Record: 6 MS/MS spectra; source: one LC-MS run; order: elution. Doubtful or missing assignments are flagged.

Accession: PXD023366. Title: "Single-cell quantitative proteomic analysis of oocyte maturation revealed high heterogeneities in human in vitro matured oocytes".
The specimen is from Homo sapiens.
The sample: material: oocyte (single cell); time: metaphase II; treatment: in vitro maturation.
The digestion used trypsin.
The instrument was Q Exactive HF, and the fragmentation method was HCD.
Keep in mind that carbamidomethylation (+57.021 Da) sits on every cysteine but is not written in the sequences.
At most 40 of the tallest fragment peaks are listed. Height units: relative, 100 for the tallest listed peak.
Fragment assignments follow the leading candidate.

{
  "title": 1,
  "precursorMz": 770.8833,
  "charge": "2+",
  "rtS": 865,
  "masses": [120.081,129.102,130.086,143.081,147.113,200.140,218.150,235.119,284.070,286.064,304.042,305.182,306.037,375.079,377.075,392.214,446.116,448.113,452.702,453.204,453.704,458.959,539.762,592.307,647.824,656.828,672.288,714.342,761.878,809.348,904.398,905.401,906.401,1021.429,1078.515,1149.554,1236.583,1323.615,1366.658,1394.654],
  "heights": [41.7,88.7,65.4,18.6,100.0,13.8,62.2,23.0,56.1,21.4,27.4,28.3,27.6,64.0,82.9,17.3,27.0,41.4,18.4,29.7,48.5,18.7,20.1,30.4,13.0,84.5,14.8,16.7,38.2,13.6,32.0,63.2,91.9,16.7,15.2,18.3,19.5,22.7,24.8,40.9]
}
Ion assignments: 147.11 is y1 +K, 218.15 is y2 +A, 305.18 is y3 +S, 392.21 is y4 +S, 592.31 is y11²⁺, 656.83 is y12²⁺ +E, 714.34 is y13²⁺ +D, 1078.52 is b9, 539.76 is b9²⁺, 1149.55 is b10 +A, 1236.58 is b11 +S, 1323.62 is b12 +S, 1394.65 is b13 +A, 129.10 is y1-H2O, 130.09 is y1-NH3, 200.14 is y2-H2O, 647.82 is y12-H2O²⁺, 1366.66 is a13, 761.88 is prec-H2O²⁺
Likeliest peptide: LDELRDEGKASSAK, carrying a sodium ion in place of a proton (+21.982 Da) at an undetermined site (strong)

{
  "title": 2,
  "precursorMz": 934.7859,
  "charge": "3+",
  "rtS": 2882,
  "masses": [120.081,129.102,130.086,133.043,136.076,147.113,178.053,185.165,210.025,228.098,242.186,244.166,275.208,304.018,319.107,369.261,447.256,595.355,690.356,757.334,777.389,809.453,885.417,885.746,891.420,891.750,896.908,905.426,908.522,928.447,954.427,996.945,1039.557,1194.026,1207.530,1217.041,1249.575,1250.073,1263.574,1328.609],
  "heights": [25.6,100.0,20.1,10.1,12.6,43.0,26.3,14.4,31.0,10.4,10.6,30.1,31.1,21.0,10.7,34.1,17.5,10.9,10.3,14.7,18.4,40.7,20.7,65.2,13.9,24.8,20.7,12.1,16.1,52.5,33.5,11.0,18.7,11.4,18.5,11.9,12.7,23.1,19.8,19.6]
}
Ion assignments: 147.11 is y1 +K, 275.21 is y2 +K, 369.26 is b3 +LVR, 595.36 is b5 +PE, 809.45 is b7 +VD, 908.52 is b8 +V, 1039.56 is b9 +M, 1328.61 is b22²⁺, 129.10 is y1-H2O, 130.09 is y1-NH3, 185.17 is a2, 120.08 is imm F, 133.04 is imm C(cam)
Likeliest peptide: LVRPEVDVMCTAFHDNEETFLKK with an aluminium ion in place of three protons (+23.958 Da); the site is not settled (weak)

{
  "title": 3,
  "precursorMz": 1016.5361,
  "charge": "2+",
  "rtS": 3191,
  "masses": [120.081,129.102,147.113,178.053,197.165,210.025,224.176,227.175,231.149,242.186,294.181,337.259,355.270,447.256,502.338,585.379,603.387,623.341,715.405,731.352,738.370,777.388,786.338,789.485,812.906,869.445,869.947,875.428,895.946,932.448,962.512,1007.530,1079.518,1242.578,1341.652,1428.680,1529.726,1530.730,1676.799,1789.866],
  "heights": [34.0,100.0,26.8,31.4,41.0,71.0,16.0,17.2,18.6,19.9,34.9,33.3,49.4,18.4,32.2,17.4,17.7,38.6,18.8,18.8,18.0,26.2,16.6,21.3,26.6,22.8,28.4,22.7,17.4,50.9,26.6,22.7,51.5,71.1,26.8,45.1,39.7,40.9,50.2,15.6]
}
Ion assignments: 147.11 is y1 +K, 294.18 is y2 +F, 623.34 is y5 +SEL, 738.37 is y6 +D, 875.43 is y7 +H, 932.45 is y8 +G, 1079.52 is y9 +F, 1242.58 is y10 +Y, 1341.65 is y11 +V, 1428.68 is y12 +S, 1529.73 is y13 +T, 1676.80 is y14 +F, 1789.87 is y15 +I, 242.19 is b2 +KL, 355.27 is b3 +I, 502.34 is b4 +F, 603.39 is b5 +T, 789.49 is b7 +SV, 812.91 is b14²⁺, 869.45 is b15²⁺ +L, 129.10 is y1-H2O, 224.18 is b2-H2O, 337.26 is b3-H2O, 585.38 is b5-H2O, 227.18 is int(LI), 120.08 is imm F, 869.95 is b15²⁺ M+1, 1530.73 is y13 M+1
Likeliest peptide: KLIFTSVYFGHDSELFK at M+1 (very strong)

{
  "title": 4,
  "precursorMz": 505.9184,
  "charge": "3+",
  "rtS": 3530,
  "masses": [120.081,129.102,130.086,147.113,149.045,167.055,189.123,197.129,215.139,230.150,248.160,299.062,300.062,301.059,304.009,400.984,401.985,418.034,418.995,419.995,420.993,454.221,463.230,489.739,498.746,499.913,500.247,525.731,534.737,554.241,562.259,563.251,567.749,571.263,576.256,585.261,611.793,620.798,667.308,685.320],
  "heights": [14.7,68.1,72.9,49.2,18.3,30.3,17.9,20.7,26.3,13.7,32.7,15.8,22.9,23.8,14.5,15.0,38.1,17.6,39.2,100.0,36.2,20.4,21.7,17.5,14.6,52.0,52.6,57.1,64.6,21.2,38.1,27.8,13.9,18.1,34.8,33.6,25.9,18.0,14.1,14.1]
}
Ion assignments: none
Likeliest peptide: unassigned

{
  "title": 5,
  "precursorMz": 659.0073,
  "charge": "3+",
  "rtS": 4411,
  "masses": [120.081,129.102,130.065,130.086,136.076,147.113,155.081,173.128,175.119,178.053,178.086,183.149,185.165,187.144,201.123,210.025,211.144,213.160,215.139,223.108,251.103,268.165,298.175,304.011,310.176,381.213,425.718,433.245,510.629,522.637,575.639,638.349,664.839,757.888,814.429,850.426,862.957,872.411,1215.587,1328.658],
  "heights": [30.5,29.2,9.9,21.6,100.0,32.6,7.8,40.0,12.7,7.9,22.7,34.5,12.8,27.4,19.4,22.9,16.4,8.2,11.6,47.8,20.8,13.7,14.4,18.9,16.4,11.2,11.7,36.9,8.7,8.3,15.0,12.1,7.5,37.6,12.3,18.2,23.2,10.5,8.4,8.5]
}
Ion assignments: 147.11 is y1 +K, 310.18 is y2 +Y, 381.21 is y3 +A, 638.35 is y6 +GSI, 850.43 is y8 +PD, 425.72 is y8²⁺, 1215.59 is y11 +TIE(na), 1328.66 is y12 +L, 664.84 is y12²⁺, 757.89 is y14²⁺ +SV, 814.43 is y15²⁺ +L, 862.96 is y16²⁺ +P, 575.64 is y16³⁺, 251.10 is b2 +YS, 129.10 is y1-H2O, 130.09 is y1-NH3, 223.11 is a2, 173.13 is int(LS-CO), 183.15 is int(PL-CO), 185.17 is int(VL-CO), 187.14 is int(LT-CO), 201.12 is int(LS), 211.14 is int(PL), 213.16 is int(VL), 215.14 is int(LT), 298.18 is int(SPL), 136.08 is imm Y
Likeliest peptide: YSPLSVLTIEPDGSIAYK and a sodium ion in place of a proton (+21.982 Da), position not fixed by the fragments (strong)

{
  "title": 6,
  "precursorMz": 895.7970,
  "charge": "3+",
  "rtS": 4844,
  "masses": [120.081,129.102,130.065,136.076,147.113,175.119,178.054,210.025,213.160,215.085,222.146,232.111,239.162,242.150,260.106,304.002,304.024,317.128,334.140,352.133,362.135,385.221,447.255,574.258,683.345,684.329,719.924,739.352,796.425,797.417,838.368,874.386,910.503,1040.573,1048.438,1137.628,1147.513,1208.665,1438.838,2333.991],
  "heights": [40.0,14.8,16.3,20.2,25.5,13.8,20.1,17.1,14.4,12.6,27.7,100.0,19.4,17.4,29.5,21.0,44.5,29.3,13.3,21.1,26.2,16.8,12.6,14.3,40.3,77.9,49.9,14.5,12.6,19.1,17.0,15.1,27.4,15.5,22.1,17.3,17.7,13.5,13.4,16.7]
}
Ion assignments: 147.11 is y1 +K, 385.22 is y3 +TH, 684.33 is y6 +PSN(deam), 797.42 is y7 +L, 910.50 is y8 +L, 1137.63 is y10 +NI, 1208.67 is y11 +A, 260.11 is b2 +CV, 317.13 is b3 +G, 129.10 is y1-H2O, 1048.44 is b10-H2O, 1147.51 is b11-H2O, 232.11 is a2, 213.16 is int(VL), 242.15 is int(LQ), 120.08 is imm F
Likeliest peptide: CVGFTEADVSVLQAANILLPSN(deam)THK (strong)